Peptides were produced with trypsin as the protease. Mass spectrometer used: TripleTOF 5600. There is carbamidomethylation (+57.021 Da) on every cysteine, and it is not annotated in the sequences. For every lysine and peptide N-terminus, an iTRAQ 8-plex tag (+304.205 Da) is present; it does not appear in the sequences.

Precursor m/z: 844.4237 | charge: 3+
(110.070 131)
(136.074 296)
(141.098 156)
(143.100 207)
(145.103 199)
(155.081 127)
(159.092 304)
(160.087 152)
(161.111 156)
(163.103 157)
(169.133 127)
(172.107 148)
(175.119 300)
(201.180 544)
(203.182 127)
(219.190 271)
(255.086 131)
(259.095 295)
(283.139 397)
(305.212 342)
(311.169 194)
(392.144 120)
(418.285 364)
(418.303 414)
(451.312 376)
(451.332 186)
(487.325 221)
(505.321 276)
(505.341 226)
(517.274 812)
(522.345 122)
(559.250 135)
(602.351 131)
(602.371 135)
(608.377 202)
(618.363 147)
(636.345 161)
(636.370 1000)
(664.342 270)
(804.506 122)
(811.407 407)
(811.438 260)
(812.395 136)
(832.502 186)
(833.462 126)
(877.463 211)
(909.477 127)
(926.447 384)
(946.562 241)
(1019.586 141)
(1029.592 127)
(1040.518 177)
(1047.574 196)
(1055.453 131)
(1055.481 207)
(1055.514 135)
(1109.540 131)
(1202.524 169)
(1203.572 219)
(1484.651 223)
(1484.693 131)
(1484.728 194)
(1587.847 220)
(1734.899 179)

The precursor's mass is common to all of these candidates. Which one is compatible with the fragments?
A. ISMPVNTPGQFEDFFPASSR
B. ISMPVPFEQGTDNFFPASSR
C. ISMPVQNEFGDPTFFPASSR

A

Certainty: near certain
Fragment annotation: y1 = 175.119 | internal-PGQ = 283.139 | intact tag = 305.212 | internal-FED = 392.144 | b1 = 418.303 | b2-H2O = 487.325 | b2 = 505.321 | y5 = 517.274 | internal-PGQFE = 559.250 | a3 = 608.377 | b3-H2O = 618.363 | b3 = 636.370 | y6 = 664.342 | y7 = 811.407 | b5 = 832.502 | y8 = 926.447 | a7 = 1019.586 | b7 = 1047.574 | y9 = 1055.481 | y10 = 1202.524 | y13 = 1484.693